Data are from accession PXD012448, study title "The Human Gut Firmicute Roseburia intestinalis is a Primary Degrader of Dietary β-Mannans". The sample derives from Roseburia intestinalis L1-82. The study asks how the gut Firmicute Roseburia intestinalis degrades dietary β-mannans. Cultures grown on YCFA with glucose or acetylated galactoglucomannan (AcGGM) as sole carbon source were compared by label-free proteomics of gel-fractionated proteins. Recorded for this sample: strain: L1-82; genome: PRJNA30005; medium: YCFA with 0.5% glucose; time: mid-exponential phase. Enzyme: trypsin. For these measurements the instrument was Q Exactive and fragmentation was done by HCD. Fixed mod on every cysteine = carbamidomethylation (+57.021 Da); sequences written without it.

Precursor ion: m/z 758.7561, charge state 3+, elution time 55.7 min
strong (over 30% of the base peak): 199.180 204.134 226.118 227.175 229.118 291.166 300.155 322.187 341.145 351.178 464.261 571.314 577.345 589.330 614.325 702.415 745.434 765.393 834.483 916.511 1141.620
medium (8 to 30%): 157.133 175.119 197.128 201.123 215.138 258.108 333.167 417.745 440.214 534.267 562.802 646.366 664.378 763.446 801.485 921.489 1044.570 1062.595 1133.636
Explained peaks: 204.134 (y2 +GK); 291.166 (y3 +S); 589.330 (y6 +NAL); 702.415 (y7 +I); 801.485 (y8 +V); 916.511 (y9 +D); 1044.570 (y10 +Q); 1141.620 (y11 +P); 571.314 (y11^2+); 351.178 (b3 +NVH); 464.261 (b4 +I); 577.345 (b5 +I); 664.378 (b6 +S); 763.446 (b7 +V); 834.483 (b8 +A); 417.745 (b8^2+); 1062.595 (b10 +ID); 1133.636 (b11 +A); 562.802 (y11-NH3^2+); 333.167 (b3-H2O); 646.366 (b6-H2O); 745.434 (b7-H2O); 199.180 (internal II-CO); 201.123 (internal IS); 226.118 (internal PQ); 227.175 (internal II); 229.118 (internal ID); 300.155 (internal AID); 341.145 (internal PQD); 440.214 (internal PQDV)
Ranking:
- NVHIISVAIDAPQDVINALSGK	confident
Modifications: none | Theoretical neutral mass: 2273.2379 Da | Cleavages seen: 15 of 21 | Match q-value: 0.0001 | From protein: Putative iron-only hydrogenase system regulator (RIL182_02665, C7GER4) | Residues: 44-65 | Protein's organism: Roseburia intestinalis | Order not shown by the fragments: N1-H3, I9-D10, N17-L19, G21-K22